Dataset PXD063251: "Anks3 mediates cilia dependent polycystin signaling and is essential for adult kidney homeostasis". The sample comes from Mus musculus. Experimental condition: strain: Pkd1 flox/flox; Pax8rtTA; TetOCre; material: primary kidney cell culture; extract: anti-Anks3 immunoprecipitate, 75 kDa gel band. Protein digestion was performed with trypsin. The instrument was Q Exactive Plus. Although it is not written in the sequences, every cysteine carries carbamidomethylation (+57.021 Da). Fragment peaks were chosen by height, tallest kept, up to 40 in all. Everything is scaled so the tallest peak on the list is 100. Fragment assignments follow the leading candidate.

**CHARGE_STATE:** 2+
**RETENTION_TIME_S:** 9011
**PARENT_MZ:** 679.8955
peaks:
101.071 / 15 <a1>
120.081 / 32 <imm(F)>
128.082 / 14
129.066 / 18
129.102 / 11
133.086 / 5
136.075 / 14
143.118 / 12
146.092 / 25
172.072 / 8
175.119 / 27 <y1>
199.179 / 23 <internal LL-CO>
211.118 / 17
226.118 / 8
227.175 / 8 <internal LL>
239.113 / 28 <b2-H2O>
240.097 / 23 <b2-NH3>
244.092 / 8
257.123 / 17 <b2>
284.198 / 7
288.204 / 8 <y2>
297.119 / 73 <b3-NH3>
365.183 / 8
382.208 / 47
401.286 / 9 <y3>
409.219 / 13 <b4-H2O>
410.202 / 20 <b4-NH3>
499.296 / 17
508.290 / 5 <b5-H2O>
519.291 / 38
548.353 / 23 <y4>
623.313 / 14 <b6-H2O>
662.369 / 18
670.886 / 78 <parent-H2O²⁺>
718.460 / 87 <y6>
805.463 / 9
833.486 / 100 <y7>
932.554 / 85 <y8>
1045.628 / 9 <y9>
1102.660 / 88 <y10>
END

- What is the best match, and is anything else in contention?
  {"QQGLVDGLFLLR": "confident, 99%"}